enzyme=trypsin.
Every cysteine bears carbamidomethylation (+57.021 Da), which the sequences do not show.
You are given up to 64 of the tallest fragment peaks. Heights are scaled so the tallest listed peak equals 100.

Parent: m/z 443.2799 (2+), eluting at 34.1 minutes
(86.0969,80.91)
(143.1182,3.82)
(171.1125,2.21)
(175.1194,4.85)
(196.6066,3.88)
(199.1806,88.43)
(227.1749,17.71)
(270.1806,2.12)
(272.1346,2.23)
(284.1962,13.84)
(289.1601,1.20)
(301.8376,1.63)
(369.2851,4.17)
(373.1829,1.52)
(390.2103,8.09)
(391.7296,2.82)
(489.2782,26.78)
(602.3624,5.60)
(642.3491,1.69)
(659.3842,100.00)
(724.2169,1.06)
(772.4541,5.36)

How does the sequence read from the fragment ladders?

The precursor ion (m/z 443.2799, charge 2+) has a neutral mass of 884.545 Da.

y ions read from the C-terminal end; the starting point is water plus a proton (19.018):
y1 175.1194: +156.1016 = R
y2 289.1601: +114.0407 = N
y3 390.2103: +101.0502 = T
y4 489.2782: +99.0679 = V
y5 602.3624: +113.0842 = L/I
y6 659.3842: +57.0218 = G
From the last y ion up to MH+: 226.17 = a gap consistent with L/I + L/I

Stepping through the b ions from the N-terminus, beginning from a proton (1.007):
b2 227.1749: +226.1676 = a gap consistent with L/I + L/I
b3 284.1962: +57.0213 = G

Combined: <226.1676>GLVTNR. These steps give only the mass of each gap. L = Leu or Ile.

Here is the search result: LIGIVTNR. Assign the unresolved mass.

LI accounts for the 226.1676 gap (calc. 226.168).
Total: 884.544 Da calculated, 884.545 Da from the precursor.

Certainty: very high, 99%
Labelled peaks: 86.10 Imm-L/I; 143.12 IG-28 internal; 171.11 IG internal; 175.12 y1; 199.18 a2; 227.17 b2; 270.18 GIV internal; 272.13 y2-17; 284.20 b3; 289.16 y2; 373.18 y3-17; 390.21 y3; 489.28 y4; 602.36 y5; 642.35 y6-17; 659.38 y6